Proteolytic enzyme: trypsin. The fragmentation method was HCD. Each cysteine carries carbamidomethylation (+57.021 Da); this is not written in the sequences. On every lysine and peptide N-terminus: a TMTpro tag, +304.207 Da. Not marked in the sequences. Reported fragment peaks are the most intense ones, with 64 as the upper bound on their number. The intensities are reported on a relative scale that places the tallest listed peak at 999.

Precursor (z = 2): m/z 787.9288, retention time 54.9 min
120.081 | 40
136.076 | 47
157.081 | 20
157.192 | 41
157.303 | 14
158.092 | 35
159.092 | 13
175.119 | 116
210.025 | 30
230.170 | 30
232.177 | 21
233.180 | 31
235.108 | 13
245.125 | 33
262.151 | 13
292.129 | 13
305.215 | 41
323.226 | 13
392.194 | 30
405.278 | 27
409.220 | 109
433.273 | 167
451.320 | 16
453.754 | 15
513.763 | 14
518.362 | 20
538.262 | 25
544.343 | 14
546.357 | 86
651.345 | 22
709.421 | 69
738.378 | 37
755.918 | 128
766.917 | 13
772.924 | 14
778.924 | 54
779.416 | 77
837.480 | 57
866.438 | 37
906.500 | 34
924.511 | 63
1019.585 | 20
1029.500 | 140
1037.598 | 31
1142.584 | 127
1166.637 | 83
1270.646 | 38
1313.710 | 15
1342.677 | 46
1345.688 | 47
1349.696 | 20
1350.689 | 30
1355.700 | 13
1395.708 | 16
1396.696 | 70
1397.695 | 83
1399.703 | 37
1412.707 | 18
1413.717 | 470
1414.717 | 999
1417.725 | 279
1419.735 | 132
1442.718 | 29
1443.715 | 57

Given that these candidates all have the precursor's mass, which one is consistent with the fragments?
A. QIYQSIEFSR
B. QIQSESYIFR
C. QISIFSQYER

QIYQSIEFSR, choice A.

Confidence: 99%
What each peak is:
F immonium	120.081
Y immonium	136.076
y1-NH3	158.092
y1	175.119
y2-NH3	245.125
y2	262.151
whole tag	305.215
y3-NH3	392.194
a1	405.278
y3	409.220
b1	433.273
a2	518.362
y4	538.262
b2	546.357
y5	651.345
b3	709.421
y6	738.378
precursor-H2O(2+)	778.924
precursor-NH3(2+)	779.416
b4	837.480
y7	866.438
b5-H2O	906.500
b5	924.511
b6-H2O	1019.585
y8	1029.500
b6	1037.598
y9	1142.584
b7	1166.637
b8	1313.710